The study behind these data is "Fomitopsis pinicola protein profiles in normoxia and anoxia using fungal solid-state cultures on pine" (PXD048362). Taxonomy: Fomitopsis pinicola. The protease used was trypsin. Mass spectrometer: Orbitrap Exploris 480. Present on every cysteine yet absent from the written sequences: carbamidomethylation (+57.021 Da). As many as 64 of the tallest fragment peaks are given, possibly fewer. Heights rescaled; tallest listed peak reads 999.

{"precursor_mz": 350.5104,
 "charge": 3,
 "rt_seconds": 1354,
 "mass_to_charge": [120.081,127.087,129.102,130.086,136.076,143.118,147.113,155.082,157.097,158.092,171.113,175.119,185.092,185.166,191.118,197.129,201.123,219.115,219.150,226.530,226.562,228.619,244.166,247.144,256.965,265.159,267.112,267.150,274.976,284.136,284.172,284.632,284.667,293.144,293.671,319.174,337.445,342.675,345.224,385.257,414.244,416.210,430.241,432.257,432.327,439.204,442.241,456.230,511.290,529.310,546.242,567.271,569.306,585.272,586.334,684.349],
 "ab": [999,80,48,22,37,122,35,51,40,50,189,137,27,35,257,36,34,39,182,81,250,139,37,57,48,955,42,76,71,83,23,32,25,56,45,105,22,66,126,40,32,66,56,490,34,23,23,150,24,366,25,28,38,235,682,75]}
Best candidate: AFFVEHGSR
Reliability: 0.99
Molecular formula: C48H68N14O13
Calculated mass: 1048.5090 Da
Precursor error: +0.3 ppm
Backbone bonds with an ion: 6 of 8
Residues whose order the peaks leave open: A1-F2, G7-S8
Peak annotations: 120.081: F immonium; 191.118: a2; 585.272: y5; 456.230: y4; 228.619: y4^2; 175.119: y1; 319.174: y3; 284.136: y5-H2O^2; 684.349: y6; 342.675: y6^2; 416.210: y7^2; 293.144: y5^2; 158.092: y1-NH3; 219.115: b2; 284.632: y5-NH3^2; 567.271: y5-H2O; 439.204: y4-NH3